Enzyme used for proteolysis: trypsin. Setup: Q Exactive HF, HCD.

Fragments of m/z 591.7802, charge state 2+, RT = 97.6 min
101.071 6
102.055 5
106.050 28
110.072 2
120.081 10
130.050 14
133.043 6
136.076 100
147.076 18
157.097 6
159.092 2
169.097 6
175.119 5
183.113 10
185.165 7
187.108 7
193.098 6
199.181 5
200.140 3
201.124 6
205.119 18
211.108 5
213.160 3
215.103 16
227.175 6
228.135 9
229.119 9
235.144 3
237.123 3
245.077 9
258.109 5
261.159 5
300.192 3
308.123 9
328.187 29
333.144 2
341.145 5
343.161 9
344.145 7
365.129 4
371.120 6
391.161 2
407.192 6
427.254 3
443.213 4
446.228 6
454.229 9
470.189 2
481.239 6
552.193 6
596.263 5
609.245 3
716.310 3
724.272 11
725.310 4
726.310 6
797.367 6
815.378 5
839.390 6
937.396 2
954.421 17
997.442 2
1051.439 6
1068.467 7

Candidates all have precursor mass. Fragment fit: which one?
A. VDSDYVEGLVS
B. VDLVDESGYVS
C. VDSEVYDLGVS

Answer: B, VDLVDESGYVS. b and y ions that find a matching peak: 3 for A, 6 for B and 3 for C.

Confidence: 99%
Ion assignments: 136.076 imm Y; 328.187 b(3); 106.050 y(1); 205.119 y(2); 215.103 b(2); 245.077 DE internal; 229.119 DL internal; 308.123 SGY internal; 187.108 a(2); 185.165 LV-CO internal; 344.145 VDE internal; 407.192 y(4)-H2O; 797.367 b(8)-H2O; 201.124 DL-CO internal; 815.378 b(8); 102.055 imm E; 443.213 DLVD internal; 300.192 a(3); 427.254 b(4); 213.160 LV internal